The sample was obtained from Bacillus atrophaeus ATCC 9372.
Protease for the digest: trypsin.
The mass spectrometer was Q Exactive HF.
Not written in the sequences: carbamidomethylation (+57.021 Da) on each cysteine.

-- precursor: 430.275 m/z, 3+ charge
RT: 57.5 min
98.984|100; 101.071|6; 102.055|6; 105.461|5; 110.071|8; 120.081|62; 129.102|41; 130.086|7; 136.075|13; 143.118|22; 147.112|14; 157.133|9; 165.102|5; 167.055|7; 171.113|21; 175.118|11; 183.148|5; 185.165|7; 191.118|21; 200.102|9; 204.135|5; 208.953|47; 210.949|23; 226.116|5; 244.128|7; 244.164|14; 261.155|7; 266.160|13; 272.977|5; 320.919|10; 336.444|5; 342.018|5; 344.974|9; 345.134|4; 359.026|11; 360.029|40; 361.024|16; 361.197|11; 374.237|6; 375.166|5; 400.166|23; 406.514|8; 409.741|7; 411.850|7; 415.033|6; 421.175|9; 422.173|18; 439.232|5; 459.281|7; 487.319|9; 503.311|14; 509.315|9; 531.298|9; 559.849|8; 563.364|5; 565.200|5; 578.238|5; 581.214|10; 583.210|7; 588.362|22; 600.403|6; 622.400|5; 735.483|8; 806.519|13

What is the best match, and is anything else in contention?
LGIAQAILHKPK
Confidence in the match: 98%

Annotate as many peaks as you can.
101.071 → Imm-Q
110.071 → Imm-H
129.102 → y1-H2O
130.086 → y1-NH3
143.118 → a2
147.112 → y1
171.113 → b2
244.164 → y2
459.281 → b9++
503.311 → y9++
509.315 → y4
559.849 → y10++
588.362 → y11++
622.400 → y5
735.483 → y6
806.519 → y7

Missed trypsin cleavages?
There are none.